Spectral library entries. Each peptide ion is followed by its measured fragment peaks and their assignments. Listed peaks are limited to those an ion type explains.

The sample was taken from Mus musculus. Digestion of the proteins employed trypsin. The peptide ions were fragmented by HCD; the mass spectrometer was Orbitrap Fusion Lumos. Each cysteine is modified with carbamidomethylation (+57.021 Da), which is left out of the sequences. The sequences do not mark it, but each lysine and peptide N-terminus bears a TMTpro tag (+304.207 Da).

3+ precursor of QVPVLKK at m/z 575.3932
305.215 38 intact tag
405.278 13 a1
433.273 100 b1
451.321 59 y1
498.858 10 y3^2
504.348 22 a2
532.343 86 b2
596.918 91 y5^2
637.435 13 b6^2
646.453 30 y6^2
700.469 5 a4
728.465 14 b4
742.517 9 int(PVLK)
824.519 7 b5-NH3
841.554 10 b5
883.623 10 y2
996.710 12 y3
1192.829 46 y5
1291.904 7 y6
Posterior probability: 0.99

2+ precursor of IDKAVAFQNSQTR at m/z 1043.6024
175.119 61 y1
305.214 64 intact tag
390.303 24 a1
418.298 52 b1
491.259 28 y4
533.326 100 b2
605.304 25 y5
733.363 33 y6
777.439 32 y11^2
951.467 55 y8
952.472 59 y8+i
965.630 24 b3
1035.090 48 p-NH3^2
1035.587 85 p-NH3^2+i
1036.665 30 b4
1050.530 35 y9
1051.540 36 y9+i
1121.571 54 y10
1135.734 45 b5
1553.873 33 y11
Posterior probability: 0.99

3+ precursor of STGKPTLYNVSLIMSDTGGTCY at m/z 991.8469
136.076 9 Y immonium
182.082 5 y1
216.098 5 int(TGG)
234.091 3 int(TC-CO)
262.086 16 int(TC)
305.215 5 intact tag
314.208 4 int(SLI)
324.101 15 y2-H2O
342.112 45 y2
392.248 6 b1
443.161 6 y3
482.172 8 y4-H2O
491.813 43 b4^2
539.194 4 y5-H2O
581.860 7 b6-H2O^2
589.299 4 int(PTLYN)
590.864 17 b6^2
647.406 48 b7^2
728.938 46 b8^2
785.959 99 b9^2
826.494 5 b10-H2O^2
835.494 63 b10^2
870.004 70 b11-H2O^2
879.009 100 b11^2
926.546 62 b12-H2O^2
935.551 31 b12^2
982.616 17 b4
983.584 4 b13-NH3^2
Posterior probability: 0.99

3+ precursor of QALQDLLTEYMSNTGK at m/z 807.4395
136.076 17 Y immonium
216.098 5 int(NT)
231.098 11 int(TE)
244.093 19 int(QD)
305.215 21 intact tag
357.177 7 int(LQD)
433.273 16 b1
451.320 32 y1
487.286 23 b2-NH3
504.311 27 b2
508.342 49 y2
591.379 8 y3-H2O
609.389 24 y3
617.395 48 b3
706.404 7 y4-NH3
723.436 15 y4
745.453 19 b4
792.451 10 y5-H2O
793.441 13 y5-NH3
810.464 26 y5
860.481 100 b5
941.507 13 y6
973.565 40 b6
1086.654 18 b7
1187.691 5 b8
1316.738 6 b9
Posterior probability: 0.99

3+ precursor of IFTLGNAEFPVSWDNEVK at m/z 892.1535
120.081 32 F immonium
159.092 13 W immonium
169.133 29 int(PV-CO)
172.071 7 int(GN)
187.107 4 int(VS)
197.128 12 int(PV)
201.087 12 int(AE)
243.109 4 int(GNA)
245.128 5 int(FP)
246.123 5 int(SW-CO)
266.150 11 int(PVS-H2O)
274.118 11 int(SW)
284.160 15 int(PVS)
285.156 7 int(LGN)
305.214 14 intact tag
359.119 4 int(DNE)
390.305 10 a1
418.297 35 b1
451.320 100 y1
550.388 56 y2
565.367 40 b2
585.266 5 int(PVSWD)
648.405 22 b3-H2O
661.420 5 y3-H2O
666.415 60 b3
679.429 18 y3
751.508 5 a4
761.490 8 b4-H2O
779.498 40 b4
793.476 27 y4
836.522 35 b5
908.501 27 y5
922.570 4 a6
950.565 28 b6
1021.596 22 b7
1094.589 15 y6
1133.621 5 b8-NH3
1150.642 44 b8
1181.611 12 y7
1269.718 5 a9
1297.711 16 b9
1377.737 14 y9
Posterior probability: 0.99